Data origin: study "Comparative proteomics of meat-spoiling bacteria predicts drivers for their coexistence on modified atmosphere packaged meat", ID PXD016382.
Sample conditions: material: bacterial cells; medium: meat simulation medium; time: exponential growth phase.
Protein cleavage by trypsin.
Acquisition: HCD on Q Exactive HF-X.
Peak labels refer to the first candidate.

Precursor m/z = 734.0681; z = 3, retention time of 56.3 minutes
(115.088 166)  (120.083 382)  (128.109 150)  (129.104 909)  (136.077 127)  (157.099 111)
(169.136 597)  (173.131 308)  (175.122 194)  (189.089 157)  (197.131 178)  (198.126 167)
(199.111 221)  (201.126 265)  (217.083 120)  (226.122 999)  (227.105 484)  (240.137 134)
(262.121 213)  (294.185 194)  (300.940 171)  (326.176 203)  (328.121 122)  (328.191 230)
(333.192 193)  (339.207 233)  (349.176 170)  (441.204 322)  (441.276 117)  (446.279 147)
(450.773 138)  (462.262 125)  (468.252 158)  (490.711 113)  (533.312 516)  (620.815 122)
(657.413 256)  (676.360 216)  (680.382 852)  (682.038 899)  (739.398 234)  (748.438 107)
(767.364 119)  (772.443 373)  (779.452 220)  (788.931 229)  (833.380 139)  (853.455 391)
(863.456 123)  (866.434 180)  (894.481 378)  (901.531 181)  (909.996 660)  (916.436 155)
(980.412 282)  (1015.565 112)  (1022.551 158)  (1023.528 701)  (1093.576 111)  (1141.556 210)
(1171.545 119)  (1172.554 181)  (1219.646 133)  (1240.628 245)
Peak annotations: 175.122 [y1 +R], 657.413 [y6], 772.443 [y7 +N[Deamidated]], 450.773 [y8^2+ +K], 1015.565 [y9 +D], 739.398 [y13^2+], 788.931 [y14^2+ +V], 853.455 [y15^2+ +E], 909.996 [y16^2+ +I], 1022.551 [y18^2+ +PQ], 682.038 [y18^3+], 157.099 [b2 +GV], 129.104 [a2], 339.207 [PQI internal], 468.252 [PQIE internal], 120.083 [immonium F]
What it could be:
#1 GVPQIEVSFDIDKN[Deamidated]GIVNVR - 98%
Modifications: deamidation on N14; Calculated monoisotopic mass: 2199.1535 Da; Precursor error: +13.1 ppm; Share of listed intensity explained: 32%; Backbone bonds with an ion: 10 of 19; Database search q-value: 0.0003; Observed mass: 2199.182 Da; Order not fixed by the main ion series: G1-V2, P3-Q4, S8-I11, G15-V19